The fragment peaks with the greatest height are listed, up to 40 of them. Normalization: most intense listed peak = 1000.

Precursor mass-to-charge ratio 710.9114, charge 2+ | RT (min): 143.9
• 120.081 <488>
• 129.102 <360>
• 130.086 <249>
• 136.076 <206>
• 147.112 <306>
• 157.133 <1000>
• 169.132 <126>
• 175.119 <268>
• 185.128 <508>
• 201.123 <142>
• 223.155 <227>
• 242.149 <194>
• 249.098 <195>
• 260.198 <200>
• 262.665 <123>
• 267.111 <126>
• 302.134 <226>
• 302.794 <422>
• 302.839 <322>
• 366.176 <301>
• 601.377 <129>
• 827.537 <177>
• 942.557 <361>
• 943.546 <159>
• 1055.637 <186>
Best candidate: VEHIDLLEAIIR - 90%
Modifications: none; Elemental formula: C64H109N17O19; Precursor error: -0.2 ppm; Protein match: Ferrochelatase (hemH, B4F1Q1); Location: 306-317; Species: Proteus mirabilis; Neutral mass: 1419.808 Da
Peak identities: 175.119 y1, 601.377 y5, 827.537 y7, 942.557 y8, 1055.637 y9, 366.176 b3, 201.123 a2

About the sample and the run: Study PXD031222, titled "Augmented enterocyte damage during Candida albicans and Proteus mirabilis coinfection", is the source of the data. Species in the dataset: Candida albicans and Proteus mirabilis HI4320. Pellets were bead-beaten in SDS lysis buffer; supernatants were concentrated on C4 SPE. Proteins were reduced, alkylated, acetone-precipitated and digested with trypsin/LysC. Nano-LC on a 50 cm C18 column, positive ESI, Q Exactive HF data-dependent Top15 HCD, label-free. Sample details: strain: HI4320; medium: KBM cell culture medium; treatment: none (unconditioned medium); time: 5 h. The digestion used trypsin. Tandem mass spectra were obtained on Q Exactive HF.